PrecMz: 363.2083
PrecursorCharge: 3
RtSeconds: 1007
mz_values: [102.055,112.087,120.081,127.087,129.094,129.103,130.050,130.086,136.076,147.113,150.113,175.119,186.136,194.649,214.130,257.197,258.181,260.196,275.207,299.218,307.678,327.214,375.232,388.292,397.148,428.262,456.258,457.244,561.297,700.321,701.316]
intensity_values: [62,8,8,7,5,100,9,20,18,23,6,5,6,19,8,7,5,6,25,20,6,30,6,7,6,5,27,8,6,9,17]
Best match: (+57.02)-RLEEDLKK
Estimated probability: 85%
Close rivals: other, 15%
Matched intensity: 79% | Bond coverage: 6 of 7 | Species: Homo sapiens | Measured neutral mass: 1086.603 Da | Order not shown by the fragments: E4-D5
Assignments: 147.113 y1+ +K | 275.207 y2+ +K | 388.292 y3+ +L | 194.649 y3++ | 214.130 b1+ +(+57.02)-R | 327.214 b2+ +L | 456.258 b3+ +E | 700.321 b5+ +ED | 129.103 y1-H2O+ | 130.086 y1-NH3+ | 257.197 y2-H2O+ | 258.181 y2-NH3+ | 307.678 y5-H2O++ | 186.136 a1+ | 299.218 a2+ | 428.262 a3+ | 102.055 imm E | 112.087 imm R-NH3

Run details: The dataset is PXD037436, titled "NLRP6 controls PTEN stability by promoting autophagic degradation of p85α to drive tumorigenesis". Derived from Homo sapiens. Sample conditions: treatment: Flag-p85α plasmid transfection; extract: anti-Flag immunoprecipitation, SDS-PAGE in-gel digest. Proteins were subjected to digestion with trypsin. Mass spectrometer Q Exactive, fragmentation HCD.